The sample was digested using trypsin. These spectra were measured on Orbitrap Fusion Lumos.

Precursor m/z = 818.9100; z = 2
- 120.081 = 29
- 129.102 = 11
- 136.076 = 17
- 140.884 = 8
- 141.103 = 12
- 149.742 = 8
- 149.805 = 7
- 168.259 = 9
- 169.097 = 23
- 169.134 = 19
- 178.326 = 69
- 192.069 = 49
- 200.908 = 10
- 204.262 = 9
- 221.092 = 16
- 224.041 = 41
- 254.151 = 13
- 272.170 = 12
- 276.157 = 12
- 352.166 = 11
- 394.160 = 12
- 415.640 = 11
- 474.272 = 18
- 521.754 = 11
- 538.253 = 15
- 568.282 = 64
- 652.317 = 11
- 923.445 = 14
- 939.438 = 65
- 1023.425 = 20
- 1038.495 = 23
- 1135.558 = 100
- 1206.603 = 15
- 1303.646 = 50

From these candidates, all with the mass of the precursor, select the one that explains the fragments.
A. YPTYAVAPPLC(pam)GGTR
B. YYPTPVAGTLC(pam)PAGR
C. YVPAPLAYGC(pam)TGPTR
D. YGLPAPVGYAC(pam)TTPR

D fits best. Matched b and y ions: 0 for A, 0 for B, 1 for C and 10 for D.

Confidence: 90%
Peak assignments: Imm-Y = 136.076, internal PA-28 = 141.103, internal PA = 169.097, b2 = 221.092, internal PVG = 254.151, y2 = 272.170, y4 = 474.272, y10(2+) = 568.282, y12(2+) = 652.317, y8 = 939.438, y9 = 1038.495, y10 = 1135.558, y11 = 1206.603, y12 = 1303.646